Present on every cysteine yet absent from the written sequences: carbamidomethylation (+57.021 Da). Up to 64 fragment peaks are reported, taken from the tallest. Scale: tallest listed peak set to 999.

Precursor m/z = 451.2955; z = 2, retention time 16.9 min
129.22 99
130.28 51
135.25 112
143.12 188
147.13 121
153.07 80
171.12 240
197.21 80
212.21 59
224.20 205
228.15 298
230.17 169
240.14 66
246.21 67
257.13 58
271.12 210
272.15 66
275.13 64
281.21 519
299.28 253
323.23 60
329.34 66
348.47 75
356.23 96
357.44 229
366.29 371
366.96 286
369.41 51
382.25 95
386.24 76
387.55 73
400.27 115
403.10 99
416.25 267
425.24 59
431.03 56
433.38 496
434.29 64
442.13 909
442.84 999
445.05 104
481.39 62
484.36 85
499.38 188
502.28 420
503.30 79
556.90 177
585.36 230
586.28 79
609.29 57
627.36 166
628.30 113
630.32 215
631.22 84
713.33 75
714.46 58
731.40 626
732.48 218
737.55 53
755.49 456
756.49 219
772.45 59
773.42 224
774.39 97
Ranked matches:
1) AVTKVQKK	near certain, 99%
Modifications: none; Share of listed intensity explained: 46%; Cleavages seen: 6 of 7; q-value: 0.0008
What each peak is:
129.22 99 unassigned
130.28 51 unassigned
135.25 112 unassigned
143.12 188 a(2)
147.13 121 y(1)
153.07 80 b(2)-H2O
171.12 240 b(2)
197.21 80 unassigned
212.21 59 unassigned
224.20 205 unassigned
228.15 298 unassigned
230.17 169 unassigned
240.14 66 unassigned
246.21 67 unassigned
257.13 58 y(2)-H2O
271.12 210 unassigned
272.15 66 b(3)
275.13 64 y(2)
281.21 519 unassigned
299.28 253 unassigned
323.23 60 unassigned
329.34 66 unassigned
348.47 75 unassigned
356.23 96 unassigned
357.44 229 unassigned
366.29 371 y(6)^2
366.96 286 unassigned
369.41 51 unassigned
382.25 95 b(4)-H2O
386.24 76 y(3)-NH3
387.55 73 unassigned
400.27 115 b(4)
403.10 99 y(3)
416.25 267 unassigned
425.24 59 unassigned
431.03 56 unassigned
433.38 496 unassigned
434.29 64 unassigned
442.13 909 parent-H2O^2
442.84 999 unassigned
445.05 104 unassigned
481.39 62 b(5)-H2O
484.36 85 unassigned
499.38 188 b(5)
502.28 420 y(4)
503.30 79 y(4) M+1
556.90 177 unassigned
585.36 230 unassigned
586.28 79 unassigned
609.29 57 b(6)-H2O
627.36 166 b(6)
628.30 113 unassigned
630.32 215 y(5)
631.22 84 y(5) M+1
713.33 75 unassigned
714.46 58 unassigned
731.40 626 y(6)
732.48 218 y(6) M+1
737.55 53 b(7)-H2O
755.49 456 b(7)
756.49 219 b(7) M+1
772.45 59 unassigned
773.42 224 unassigned
774.39 97 unassigned

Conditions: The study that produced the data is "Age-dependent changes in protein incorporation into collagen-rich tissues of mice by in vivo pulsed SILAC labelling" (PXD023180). The sample analysed here came from Mus musculus. The peptides come from proteins digested with trypsin. The experiment used CID for fragmentation. The fragment scans are low resolution (about ±0.5 m/z).